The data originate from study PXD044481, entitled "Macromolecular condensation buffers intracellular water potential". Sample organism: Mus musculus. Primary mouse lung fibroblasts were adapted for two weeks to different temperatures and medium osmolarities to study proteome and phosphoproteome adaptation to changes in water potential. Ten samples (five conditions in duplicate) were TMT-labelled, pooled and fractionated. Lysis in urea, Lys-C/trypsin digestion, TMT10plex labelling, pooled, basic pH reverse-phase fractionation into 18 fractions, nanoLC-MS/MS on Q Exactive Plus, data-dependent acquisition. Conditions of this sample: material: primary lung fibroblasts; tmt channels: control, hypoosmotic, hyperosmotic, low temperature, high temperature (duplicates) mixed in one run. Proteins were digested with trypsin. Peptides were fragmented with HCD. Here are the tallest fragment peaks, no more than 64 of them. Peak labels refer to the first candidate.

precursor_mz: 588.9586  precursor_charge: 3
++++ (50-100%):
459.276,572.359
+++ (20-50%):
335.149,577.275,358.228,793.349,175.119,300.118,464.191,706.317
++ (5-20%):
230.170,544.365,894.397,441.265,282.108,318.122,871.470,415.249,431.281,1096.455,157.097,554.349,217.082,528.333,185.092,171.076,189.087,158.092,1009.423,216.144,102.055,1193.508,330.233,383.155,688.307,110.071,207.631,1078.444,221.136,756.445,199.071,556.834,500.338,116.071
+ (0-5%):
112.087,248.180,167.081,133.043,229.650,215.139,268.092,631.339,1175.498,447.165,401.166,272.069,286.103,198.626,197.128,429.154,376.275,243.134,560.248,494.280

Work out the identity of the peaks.
175.119 -> y1, 335.149 -> y2, 464.191 -> y3, 577.275 -> y4, 706.317 -> y5, 793.349 -> y6, 894.397 -> y7, 1009.423 -> y8, 1096.455 -> y9, 1193.508 -> y10, 358.228 -> b1, 459.276 -> b2, 572.359 -> b3, 756.445 -> b5, 871.470 -> b6, 158.092 -> y1-NH3, 318.122 -> y2-NH3, 447.165 -> y3-NH3, 560.248 -> y4-NH3, 688.307 -> y5-H2O, 1078.444 -> y9-H2O, 1175.498 -> y10-H2O, 441.265 -> b2-H2O, 554.349 -> b3-H2O, 330.233 -> a1, 431.281 -> a2, 544.365 -> a3, 157.097 -> internal-PS-CO, 167.081 -> internal-PS-H2O, 171.076 -> internal-TS-H2O, 185.092 -> internal-PS, 189.087 -> internal-TS, 197.128 -> internal-TL-H2O, 199.071 -> internal-DT-H2O, 215.139 -> internal-TL, 217.082 -> internal-DT, 243.134 -> internal-EL, 282.108 -> internal-PSD-H2O, 300.118 -> internal-PSD, 401.166 -> internal-PSDT, 102.055 -> imm(E), 112.087 -> imm(R-NH3), 133.043 -> imm(C(cam)), 230.170 -> tag ion

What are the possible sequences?
(tmt)-QTLPSDTSELEC(cam)R
Certainty: very strong

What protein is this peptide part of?
Actin-binding protein WASF2 (Wasf2, Q8BH43), residues 16 to 28.

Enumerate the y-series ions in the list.
y1, y2, y3, y4, y5, y6, y7, y8, y9 and y10.

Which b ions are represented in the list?
b1, b2, b3, b5 and b6.

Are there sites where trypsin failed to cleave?
None present.